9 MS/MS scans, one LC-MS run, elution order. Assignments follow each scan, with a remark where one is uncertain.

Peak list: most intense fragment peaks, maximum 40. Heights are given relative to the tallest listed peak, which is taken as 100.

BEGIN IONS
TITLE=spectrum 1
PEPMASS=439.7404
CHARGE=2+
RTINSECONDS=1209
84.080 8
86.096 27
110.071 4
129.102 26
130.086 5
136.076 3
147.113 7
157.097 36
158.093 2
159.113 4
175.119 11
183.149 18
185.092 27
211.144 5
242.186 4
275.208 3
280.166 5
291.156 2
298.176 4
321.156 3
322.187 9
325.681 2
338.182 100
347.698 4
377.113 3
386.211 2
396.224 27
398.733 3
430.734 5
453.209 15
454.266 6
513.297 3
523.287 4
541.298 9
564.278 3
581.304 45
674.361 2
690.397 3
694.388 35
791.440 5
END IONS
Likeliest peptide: LDNVVYR, very weak, 25% / none of these, moderate, 75%
Fragment assignments: 86.096 [imm L/I]; 136.076 [imm Y]; 158.093 [y1-17]; 175.119 [y1]; 321.156 [y2-17]; 325.681 [y5(2+)]; 338.182 [y2]; 430.734 [parent-18(2+)]; 523.287 [b5-18]; 541.298 [b5]

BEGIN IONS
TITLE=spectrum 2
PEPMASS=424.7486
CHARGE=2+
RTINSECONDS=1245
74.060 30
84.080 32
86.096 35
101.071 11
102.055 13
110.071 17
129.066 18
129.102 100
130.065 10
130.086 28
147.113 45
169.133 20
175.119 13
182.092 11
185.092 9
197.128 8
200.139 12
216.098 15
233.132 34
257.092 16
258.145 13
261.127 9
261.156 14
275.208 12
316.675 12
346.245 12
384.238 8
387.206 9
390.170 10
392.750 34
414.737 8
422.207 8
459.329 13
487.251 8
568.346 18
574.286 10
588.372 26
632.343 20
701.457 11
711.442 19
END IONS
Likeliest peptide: M(+15.99)LELAKK, very strong, 98%
Chemical formula: C37H69N9O11S | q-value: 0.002 | Taxon: Prevotella intermedia
Fragment assignments: 84.080 [imm K-17]; 86.096 [imm L/I]; 102.055 [imm E]; 129.102 [y1-18]; 130.086 [y1-17]; 147.113 [y1]; 197.128 [b2-64]; 233.132 [a2]; 261.127 [b2]; 275.208 [y2]; 346.245 [y3]; 390.170 [b3]; 392.750 [parent-64(2+)]; 459.329 [y4]; 574.286 [b5]; 588.372 [y5]; 701.457 [y6]

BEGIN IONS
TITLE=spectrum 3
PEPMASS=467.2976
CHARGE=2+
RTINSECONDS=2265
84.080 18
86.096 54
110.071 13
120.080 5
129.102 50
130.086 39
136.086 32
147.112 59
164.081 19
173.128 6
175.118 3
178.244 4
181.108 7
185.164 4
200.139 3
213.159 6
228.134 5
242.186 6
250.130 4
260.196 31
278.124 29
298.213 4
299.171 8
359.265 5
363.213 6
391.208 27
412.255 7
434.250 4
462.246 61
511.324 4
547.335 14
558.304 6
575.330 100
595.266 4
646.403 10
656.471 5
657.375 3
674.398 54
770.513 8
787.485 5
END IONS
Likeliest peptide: no reliable match

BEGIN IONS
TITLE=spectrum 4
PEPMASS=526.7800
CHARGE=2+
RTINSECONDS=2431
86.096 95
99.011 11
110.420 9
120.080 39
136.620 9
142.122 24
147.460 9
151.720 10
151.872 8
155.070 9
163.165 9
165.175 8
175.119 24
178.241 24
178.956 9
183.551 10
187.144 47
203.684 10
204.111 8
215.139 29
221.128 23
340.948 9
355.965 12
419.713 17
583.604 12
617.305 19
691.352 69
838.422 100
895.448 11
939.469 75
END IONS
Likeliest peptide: TIFAM(+15.99)QVAR, very weak, 35% / none of these, moderate, 65%
Fragment assignments: 86.096 [imm L/I]; 120.080 [imm F]; 175.119 [y1]; 187.144 [a2]; 215.139 [b2]; 419.713 [y7(2+)]; 691.352 [y6]; 838.422 [y7]

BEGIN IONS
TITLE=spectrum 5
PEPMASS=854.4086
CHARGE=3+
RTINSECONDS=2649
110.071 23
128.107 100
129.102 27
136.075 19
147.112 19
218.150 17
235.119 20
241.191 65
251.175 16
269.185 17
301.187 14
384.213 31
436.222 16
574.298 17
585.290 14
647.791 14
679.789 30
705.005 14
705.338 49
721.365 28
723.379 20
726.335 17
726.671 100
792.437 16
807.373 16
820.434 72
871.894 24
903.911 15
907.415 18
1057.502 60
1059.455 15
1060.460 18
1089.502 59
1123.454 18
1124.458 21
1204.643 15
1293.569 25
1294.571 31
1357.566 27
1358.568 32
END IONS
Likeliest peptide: no confident match

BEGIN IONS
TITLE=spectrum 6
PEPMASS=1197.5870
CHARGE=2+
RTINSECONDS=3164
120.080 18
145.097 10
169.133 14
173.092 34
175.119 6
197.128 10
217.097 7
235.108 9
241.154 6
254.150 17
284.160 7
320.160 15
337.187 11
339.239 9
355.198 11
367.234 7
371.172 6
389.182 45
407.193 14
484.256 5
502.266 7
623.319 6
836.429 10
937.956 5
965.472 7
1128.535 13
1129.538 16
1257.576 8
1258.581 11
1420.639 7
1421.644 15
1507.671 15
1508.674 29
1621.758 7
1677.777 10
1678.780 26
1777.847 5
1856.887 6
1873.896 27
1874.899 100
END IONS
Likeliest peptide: unassigned

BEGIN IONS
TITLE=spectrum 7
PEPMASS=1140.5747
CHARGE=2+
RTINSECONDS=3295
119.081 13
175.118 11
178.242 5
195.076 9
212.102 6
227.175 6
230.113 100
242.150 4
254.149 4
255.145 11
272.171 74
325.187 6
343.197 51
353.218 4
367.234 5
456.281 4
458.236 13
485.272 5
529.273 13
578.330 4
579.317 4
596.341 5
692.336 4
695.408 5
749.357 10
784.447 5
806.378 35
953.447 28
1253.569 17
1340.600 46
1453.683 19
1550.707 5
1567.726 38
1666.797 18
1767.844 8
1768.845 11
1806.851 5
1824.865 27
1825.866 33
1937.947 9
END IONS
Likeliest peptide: unassigned

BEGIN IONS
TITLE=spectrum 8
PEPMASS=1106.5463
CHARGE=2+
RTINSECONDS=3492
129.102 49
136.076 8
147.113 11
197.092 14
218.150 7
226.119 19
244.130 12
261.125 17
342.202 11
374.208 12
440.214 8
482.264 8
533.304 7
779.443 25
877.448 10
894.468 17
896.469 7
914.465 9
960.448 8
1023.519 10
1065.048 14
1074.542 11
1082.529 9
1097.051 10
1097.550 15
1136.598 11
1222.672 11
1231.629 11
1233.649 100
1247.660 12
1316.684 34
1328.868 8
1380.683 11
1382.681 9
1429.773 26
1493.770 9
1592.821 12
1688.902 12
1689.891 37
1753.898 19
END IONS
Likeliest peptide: none found

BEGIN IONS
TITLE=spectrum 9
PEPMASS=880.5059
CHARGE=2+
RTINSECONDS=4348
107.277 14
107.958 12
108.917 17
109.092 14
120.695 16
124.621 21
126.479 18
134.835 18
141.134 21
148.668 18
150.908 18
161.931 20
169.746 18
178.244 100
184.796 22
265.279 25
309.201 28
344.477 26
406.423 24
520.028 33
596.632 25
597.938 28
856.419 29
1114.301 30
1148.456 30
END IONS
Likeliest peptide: no reliable match

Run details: Taxonomy: Prevotella intermedia ATCC 25611 = DSM 20706. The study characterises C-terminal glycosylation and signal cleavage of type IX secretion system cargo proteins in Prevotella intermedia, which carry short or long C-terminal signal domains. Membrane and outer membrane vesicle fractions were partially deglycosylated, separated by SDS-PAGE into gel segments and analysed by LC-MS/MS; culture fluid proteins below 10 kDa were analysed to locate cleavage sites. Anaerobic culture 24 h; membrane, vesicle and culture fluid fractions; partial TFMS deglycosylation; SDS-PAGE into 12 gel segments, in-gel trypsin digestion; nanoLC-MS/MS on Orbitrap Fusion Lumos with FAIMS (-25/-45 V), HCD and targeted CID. Conditions of this sample: strain: ATCC 25611; medium: brain-heart infusion and tryptic soy broth with hemin, vitamin K and cysteine; time: 24 h growth. The protease here was trypsin. Instrument for these spectra: Orbitrap Fusion Lumos.